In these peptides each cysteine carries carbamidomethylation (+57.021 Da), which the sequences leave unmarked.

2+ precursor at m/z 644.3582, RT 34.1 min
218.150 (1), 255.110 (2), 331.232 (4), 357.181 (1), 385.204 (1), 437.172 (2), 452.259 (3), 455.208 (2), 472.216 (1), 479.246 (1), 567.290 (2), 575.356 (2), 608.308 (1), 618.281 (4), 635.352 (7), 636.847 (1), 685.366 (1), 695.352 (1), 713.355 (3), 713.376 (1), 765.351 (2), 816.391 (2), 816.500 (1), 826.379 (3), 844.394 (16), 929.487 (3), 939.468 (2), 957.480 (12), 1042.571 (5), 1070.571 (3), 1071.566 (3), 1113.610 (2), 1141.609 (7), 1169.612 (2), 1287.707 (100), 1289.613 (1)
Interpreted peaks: y(2) +AK 218.150; y(3) +L 331.232; y(5) +ML 575.356; y(7) +LQ 816.500; b(4) 472.216; b(6) +LQ 713.355; b(6)(2+) 357.181; b(7) +M 844.394; b(8) +L 957.480; b(8)(2+) 479.246; b(9) +L 1070.571; b(10) +A 1141.609; b(5)-H2O 567.290; b(6)-H2O 695.352; b(7)-H2O 826.379; b(8)-H2O 939.468; a(6) 685.366; a(8) 929.487; a(9) 1042.571; a(10) 1113.610; precursor-H2O(2+) 635.352; precursor 1287.707; b(9) 13C 1071.566
Top hit: EADRLQMLLAK
ID confidence: 99%
Theoretical neutral mass: 1286.7017 Da
Mass error: +0.1 ppm
Share of listed intensity explained: 88%
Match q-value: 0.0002
Source protein: DUF885 domain-containing protein (CCNA_03382, A0A0H3CCY9)
Protein positions: 79-89
Organism: Caulobacter vibrioides
Neutral mass: 1286.702 Da

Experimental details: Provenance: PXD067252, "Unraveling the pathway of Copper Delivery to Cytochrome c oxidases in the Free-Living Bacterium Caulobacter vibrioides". Organism of origin: Caulobacter vibrioides NA1000. The sample: strain: NA1000; material: whole cells. Proteolysis was carried out with trypsin. The peptides were measured on timsTOF Pro.